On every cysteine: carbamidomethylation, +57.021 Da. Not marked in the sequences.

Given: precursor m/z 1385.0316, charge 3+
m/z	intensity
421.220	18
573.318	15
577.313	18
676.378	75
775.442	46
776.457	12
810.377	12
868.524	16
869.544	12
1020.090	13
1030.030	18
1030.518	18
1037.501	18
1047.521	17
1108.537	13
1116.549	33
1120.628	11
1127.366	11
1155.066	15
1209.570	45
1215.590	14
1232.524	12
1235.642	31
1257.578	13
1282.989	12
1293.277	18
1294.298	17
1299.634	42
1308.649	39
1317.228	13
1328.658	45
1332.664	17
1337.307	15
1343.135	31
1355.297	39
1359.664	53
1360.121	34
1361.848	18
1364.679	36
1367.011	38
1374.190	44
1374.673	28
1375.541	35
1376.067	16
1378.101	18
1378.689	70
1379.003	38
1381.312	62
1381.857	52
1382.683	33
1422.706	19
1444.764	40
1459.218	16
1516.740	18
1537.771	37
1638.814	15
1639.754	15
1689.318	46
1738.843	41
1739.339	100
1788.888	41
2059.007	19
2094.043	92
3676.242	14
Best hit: AALPSHVVTMLDNFPTNLHPMSQLSAAVTALNSESNFAR with an M+1 precursor, probability 90%
Chemical formula: C181H287N51O57S2 | Calculated monoisotopic mass: 4151.0568 Da | Order not shown by the fragments: A1-H6, M10-L11, N13-F14, P15-H19, P20-L24, S25-A27, L31-N32, S33-R39
Peak assignments: 1739.34 y32^2 13C; 2094.04 y20; 676.38 b7; 1378.69 parent-18^3; 775.44 b8; 1689.32 y31^2; 1328.66 y25^2; 1209.57 y11; 1299.63 b24-17^2; 1738.84 y32^2; 1308.65 y12; 1379.00 parent-17^3; 1537.77 y15; 1343.14 b25-17^2; 1235.64 b12; 2059.01 b19; 1422.71 b27^2; 1030.03 b19^2; 577.31 b6; 1516.74 y28^2; 421.22 int. PSHV; 1037.50 y9; 1047.52 y20^2; 1332.66 b13-17; 1459.22 y27^2; 1638.81 y30^2; 1108.54 y10; 810.38 y7; 1120.63 b11

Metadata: This sample is of Homo sapiens origin. Sample details: material: cell lysate tryptic digest; method: 1D RP UHPLC-MS/MS, 600 min gradient. The proteins were cleaved with trypsin. MS/MS fragmentation: HCD.